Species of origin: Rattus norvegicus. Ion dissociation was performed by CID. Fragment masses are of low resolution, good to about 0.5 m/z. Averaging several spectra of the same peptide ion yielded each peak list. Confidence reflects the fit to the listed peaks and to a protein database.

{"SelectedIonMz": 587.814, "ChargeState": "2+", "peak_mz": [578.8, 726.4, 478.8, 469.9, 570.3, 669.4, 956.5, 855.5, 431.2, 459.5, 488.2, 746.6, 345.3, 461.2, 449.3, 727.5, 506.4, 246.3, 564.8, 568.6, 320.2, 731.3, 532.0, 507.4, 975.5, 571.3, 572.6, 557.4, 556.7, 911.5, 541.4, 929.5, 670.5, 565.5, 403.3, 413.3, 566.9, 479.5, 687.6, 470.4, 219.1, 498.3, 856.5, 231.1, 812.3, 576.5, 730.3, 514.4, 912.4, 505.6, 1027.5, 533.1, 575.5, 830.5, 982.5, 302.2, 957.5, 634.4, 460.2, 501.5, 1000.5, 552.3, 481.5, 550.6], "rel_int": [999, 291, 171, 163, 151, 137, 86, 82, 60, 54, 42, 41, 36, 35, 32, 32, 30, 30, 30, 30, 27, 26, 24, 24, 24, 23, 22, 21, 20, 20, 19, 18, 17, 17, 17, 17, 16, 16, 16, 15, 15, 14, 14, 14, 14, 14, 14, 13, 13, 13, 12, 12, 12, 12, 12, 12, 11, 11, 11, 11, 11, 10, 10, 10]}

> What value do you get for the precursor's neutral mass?
1173.613 Da, where the mass equals 2 times (m/z − 1.00728).

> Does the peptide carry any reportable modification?
No, none to report.

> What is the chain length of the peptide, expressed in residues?
Length: 11 residues.

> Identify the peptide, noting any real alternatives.
FATEGPNLVAR [99%]

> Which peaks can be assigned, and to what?
246.3 -> y2, 320.2 -> b3, 345.3 -> y3, 431.2 -> b4-H2O, 449.3 -> b4, 469.9 -> y9-H2O++, 478.8 -> y9++, 488.2 -> b5-H2O, 506.4 -> b5, 578.8 -> precursor-H2O++, 669.4 -> y6, 670.5 -> y6 isotope, 726.4 -> y7, 727.5 -> y7 isotope, 855.5 -> y8, 856.5 -> y8 isotope, 911.5 -> b9-H2O, 956.5 -> y9, 957.5 -> y9 isotope

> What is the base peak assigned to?
m/z 578.8 is due to precursor-H2O++, that is, the whole peptide after loss of water.

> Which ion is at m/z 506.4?
The ion b5 accounts for m/z 506.4: the first 5 residues (FATEG), charge 1+.

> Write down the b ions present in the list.
b3, b4 and b5.

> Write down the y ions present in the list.
y2, y3, y6, y7, y8 and y9.